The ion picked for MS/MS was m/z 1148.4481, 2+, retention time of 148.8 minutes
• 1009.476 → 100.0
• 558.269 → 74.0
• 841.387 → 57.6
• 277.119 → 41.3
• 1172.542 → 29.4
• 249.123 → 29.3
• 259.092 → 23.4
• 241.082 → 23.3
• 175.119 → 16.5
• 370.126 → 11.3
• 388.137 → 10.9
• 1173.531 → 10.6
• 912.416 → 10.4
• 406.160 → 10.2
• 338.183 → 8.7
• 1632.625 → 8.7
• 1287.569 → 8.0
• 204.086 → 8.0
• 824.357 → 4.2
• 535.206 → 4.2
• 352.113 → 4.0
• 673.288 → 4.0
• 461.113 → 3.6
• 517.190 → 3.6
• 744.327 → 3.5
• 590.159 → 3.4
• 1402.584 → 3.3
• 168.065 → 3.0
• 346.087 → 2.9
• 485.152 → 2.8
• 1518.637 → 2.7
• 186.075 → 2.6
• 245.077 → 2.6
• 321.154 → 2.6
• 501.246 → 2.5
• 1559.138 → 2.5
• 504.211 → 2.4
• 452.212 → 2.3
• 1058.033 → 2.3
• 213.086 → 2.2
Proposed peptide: FEEEEDDDDYPAPADGYYR
ID confidence: 0.99
Modified residues: none
Chemical formula: C100H130N22O41
Theoretical neutral mass: 2294.8764 Da
Precursor error: +2.3 ppm
Explained intensity: 92%
Bond coverage: 16 of 18
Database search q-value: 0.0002
From protein: Synaptic vesicle glycoprotein 2A (SV2A, A0ABI8A9E8)
Protein positions: 49-67
Organism: Felis catus
Precursor neutral mass: 2294.882 Da
Interpreted peaks: [(175.119, "y(1)"), (338.183, "y(2)"), (501.246, "y(3)"), (558.269, "y(4)"), (673.288, "y(5)"), (744.327, "y(6)"), (841.387, "y(7)"), (912.416, "y(8)"), (1009.476, "y(9)"), (1172.542, "y(10)"), (1287.569, "y(11)"), (1402.584, "y(12)"), (1632.625, "y(14)"), (277.119, "b(2)"), (406.160, "b(3)"), (535.206, "b(4)"), (321.154, "y(2)-NH3"), (824.357, "y(7)-NH3"), (517.190, "b(4)-H2O"), (249.123, "a(2)"), (241.082, "int(EE-H2O)"), (245.077, "int(ED)"), (259.092, "int(EE)"), (346.087, "int(DDD)"), (370.126, "int(EEE-H2O)"), (388.137, "int(EEE)"), (452.212, "int(PAPAD)"), (461.113, "int(DDDD)"), (504.211, "int(PADGY)")]

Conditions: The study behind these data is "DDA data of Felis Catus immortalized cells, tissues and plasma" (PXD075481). Sample from Felis catus. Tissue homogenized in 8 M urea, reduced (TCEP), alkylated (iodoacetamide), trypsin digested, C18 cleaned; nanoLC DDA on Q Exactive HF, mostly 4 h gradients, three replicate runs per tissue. The sample: material: brain tissue; health: healthy. Digestion protease: trypsin. Recorded with HCD fragmentation (instrument: Q Exactive HF).